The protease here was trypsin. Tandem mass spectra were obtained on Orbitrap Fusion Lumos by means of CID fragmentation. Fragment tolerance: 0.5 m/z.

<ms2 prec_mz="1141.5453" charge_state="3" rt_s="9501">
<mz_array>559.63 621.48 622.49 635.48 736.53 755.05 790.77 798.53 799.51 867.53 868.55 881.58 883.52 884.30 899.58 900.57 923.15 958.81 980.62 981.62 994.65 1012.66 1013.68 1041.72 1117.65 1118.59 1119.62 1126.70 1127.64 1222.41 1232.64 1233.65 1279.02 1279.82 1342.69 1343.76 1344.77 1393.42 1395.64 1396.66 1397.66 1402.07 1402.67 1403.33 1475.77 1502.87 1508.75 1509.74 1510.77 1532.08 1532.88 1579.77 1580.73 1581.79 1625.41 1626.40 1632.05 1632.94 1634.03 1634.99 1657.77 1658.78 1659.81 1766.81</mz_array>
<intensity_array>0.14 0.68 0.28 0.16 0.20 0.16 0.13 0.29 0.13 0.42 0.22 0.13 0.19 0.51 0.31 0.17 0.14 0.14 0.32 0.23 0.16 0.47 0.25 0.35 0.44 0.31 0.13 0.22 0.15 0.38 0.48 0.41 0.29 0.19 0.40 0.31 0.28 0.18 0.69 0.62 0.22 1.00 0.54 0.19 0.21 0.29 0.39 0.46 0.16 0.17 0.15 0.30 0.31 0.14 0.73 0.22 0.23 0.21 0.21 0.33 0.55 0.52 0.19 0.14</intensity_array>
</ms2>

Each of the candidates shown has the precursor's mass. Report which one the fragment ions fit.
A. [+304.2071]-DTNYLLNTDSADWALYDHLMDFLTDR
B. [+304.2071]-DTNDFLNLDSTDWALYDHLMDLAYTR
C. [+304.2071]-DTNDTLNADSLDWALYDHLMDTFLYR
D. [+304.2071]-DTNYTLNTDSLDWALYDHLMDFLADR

D, i.e. [+304.2071]-DTNYTLNTDSLDWALYDHLMDFLADR.

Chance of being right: 0.99
Peak labels:
621.48: y5
736.53: y6
867.53: y7
980.62: y8
1117.65: y9
559.63: y9²⁺
1232.64: y10
1395.64: y11
1508.75: y12
755.05: y12²⁺
1579.77: y13
790.77: y13²⁺
883.52: y14²⁺
635.48: b3
798.53: b4
899.58: b5
1012.66: b6
1126.70: b7
1342.69: b9
1657.77: b12
1222.41: b18²⁺
1279.02: b19²⁺
1402.07: b21²⁺
1532.08: b23²⁺
881.58: b5-H2O
994.65: b6-H2O
622.49: y5 M+1
799.51: b4 M+1
868.55: y7 M+1
900.57: b5 M+1
981.62: y8 M+1
1013.68: b6 M+1
1118.59: y9 M+1
1127.64: b7 M+1
1233.65: y10 M+1
1343.76: b9 M+1
1396.66: y11 M+1
1580.73: y13 M+1
1658.78: b12 M+1